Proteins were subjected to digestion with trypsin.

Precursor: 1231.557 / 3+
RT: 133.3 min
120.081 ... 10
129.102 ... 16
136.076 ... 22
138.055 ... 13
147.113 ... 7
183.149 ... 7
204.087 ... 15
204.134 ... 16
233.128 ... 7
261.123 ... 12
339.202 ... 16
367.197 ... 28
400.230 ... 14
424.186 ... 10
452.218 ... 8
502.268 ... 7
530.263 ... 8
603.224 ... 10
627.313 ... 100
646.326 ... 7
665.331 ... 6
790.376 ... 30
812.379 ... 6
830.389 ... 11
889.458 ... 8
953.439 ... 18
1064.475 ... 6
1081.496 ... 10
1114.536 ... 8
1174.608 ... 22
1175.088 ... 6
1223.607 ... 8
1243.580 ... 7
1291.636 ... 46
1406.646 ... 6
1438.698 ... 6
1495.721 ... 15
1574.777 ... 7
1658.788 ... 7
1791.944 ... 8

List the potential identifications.
DEDKDKVGNIEYFGM(+15.99)GGYYGFPLQYYPYYGK
Estimated probability: 99%

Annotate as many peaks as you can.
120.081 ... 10 [immonium F]
129.102 ... 16 [y1-H2O]
136.076 ... 22 [immonium Y]
138.055 ... 13 [none]
147.113 ... 7 [y1]
183.149 ... 7 [none]
204.087 ... 15 [none]
204.134 ... 16 [y2]
233.128 ... 7 [YP-CO internal]
261.123 ... 12 [YP internal]
339.202 ... 16 [PLQ internal]
367.197 ... 28 [y3]
400.230 ... 14 [none]
424.186 ... 10 [YYP internal]
452.218 ... 8 [none]
502.268 ... 7 [PLQY internal]
530.263 ... 8 [y4]
603.224 ... 10 [b5]
627.313 ... 100 [y5]
646.326 ... 7 [y10++]
665.331 ... 6 [PLQYY internal]
790.376 ... 30 [y6]
812.379 ... 6 [b7-H2O]
830.389 ... 11 [b7]
889.458 ... 8 [none]
953.439 ... 18 [y7]
1064.475 ... 6 [y8-NH3]
1081.496 ... 10 [y8]
1114.536 ... 8 [b10]
1174.608 ... 22 [none]
1175.088 ... 6 [none]
1223.607 ... 8 [none]
1243.580 ... 7 [b11]
1291.636 ... 46 [y10]
1406.646 ... 6 [b12]
1438.698 ... 6 [y11]
1495.721 ... 15 [y12]
1574.777 ... 7 [none]
1658.788 ... 7 [y13]
1791.944 ... 8 [none]

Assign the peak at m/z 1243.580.
The peak at m/z 1243.580 comes from b11, that is, the first 11 residues (DEDKDKVGNIE), charge 1+.